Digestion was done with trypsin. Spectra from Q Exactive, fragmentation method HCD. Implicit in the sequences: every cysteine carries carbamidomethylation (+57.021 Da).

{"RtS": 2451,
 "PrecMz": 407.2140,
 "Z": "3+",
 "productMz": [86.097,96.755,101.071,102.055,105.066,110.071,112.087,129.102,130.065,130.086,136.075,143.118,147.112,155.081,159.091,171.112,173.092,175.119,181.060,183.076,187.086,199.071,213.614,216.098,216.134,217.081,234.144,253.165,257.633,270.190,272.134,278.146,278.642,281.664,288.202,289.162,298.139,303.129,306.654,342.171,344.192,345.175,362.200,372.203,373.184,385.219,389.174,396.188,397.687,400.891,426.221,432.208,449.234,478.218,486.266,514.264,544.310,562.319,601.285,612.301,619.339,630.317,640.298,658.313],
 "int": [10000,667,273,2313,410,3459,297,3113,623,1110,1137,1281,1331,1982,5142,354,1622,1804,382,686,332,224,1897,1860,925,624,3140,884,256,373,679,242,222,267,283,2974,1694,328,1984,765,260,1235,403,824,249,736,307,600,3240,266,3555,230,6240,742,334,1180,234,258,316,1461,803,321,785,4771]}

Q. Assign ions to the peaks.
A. 147.112 is y1+, 234.144 is y2+, 362.200 is y3+, 449.234 is y4+, 562.319 is y5+, 281.664 is y5++, 619.339 is y6+, 270.190 is b2+, 385.219 is b3+, 514.264 is b4+, 257.633 is b4++, 601.285 is b5+, 658.313 is b6+, 129.102 is y1-H2O+, 130.086 is y1-NH3+, 216.134 is y2-H2O+, 344.192 is y3-H2O+, 345.175 is y3-NH3+, 173.092 is y3-NH3++, 432.208 is y4-NH3+, 544.310 is y5-H2O+, 253.165 is b2-NH3+, 640.298 is b6-H2O+, 486.266 is a4+, 630.317 is a6+, 143.118 is int. GL-CO, 171.112 is int. GL, 199.071 is int. ES-H2O, 216.098 is int. SQ, 217.081 is int. ES, 272.134 is int. RD, 303.129 is int. SQS, 86.097 is imm. L/I, 101.071 is imm. Q, 102.055 is imm. E, 112.087 is imm. R-NH3

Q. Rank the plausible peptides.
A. LRDESGLSQSK
Match confidence: confident

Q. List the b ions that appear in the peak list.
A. b2, b3, b4, b5 and b6.

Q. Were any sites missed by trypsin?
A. The number of missed sites is 1: after R2.